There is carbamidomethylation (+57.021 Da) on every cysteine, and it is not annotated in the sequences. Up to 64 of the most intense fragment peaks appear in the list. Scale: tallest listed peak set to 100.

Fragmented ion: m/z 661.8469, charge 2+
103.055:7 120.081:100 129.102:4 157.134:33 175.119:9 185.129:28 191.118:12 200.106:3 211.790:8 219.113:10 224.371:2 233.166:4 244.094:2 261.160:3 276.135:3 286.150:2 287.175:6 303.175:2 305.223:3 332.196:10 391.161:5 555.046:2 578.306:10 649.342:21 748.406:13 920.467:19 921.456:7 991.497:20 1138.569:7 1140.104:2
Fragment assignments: 175.119 y1, 303.175 y2, 578.306 y5, 649.342 y6, 748.406 y7, 920.467 y9, 991.497 y10, 1138.569 y11, 185.129 b2, 332.196 b3, 286.150 y2-NH3, 157.134 a2, 191.118 internal-FA-CO, 219.113 internal-FA, 233.166 internal-LF-CO, 244.094 internal-AGD, 261.160 internal-LF, 276.135 internal-FAG, 391.161 internal-FAGD, 120.081 immonium F
Top candidate: ALFAGDVAGFAQR
Match probability: 0.99
Modifications: none; Formula: C60H91N17O17; Theoretical neutral mass: 1321.6779 Da; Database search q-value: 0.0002; Protein: DUF2239 family protein (H16_A1930, Q0KAE0); Position in protein: 174-186; Neutral mass: 1321.679 Da; Order not fixed by the main ion series: A1-L2, G5-D6, G9-A11

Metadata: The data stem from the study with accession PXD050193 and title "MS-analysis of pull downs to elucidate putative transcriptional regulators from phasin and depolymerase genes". Source species: Cupriavidus necator H16. Promoter pull-down assays with crude protein extracts of a Ralstonia eutropha (Cupriavidus necator) H16-derived PHA copolymer-producing strain were used to find putative transcriptional regulators of the phasin gene phaP1 and the depolymerase genes phaZ3 and phaZ5. Extracts came from the growth phase (24 h, basal PHA) and the PHA-accumulation phase (72 h) on canola oil. The sample: strain: Re2058/pCB113 (derived from H16); material: promoter pull-down eluate from crude protein extract; medium: mineral salts medium with canola oil and urea; treatment: promoter DNA pull-down. Enzyme: trypsin. MS instrument: Q Exactive HF. Note that fragments of known charge are reported as if singly charged.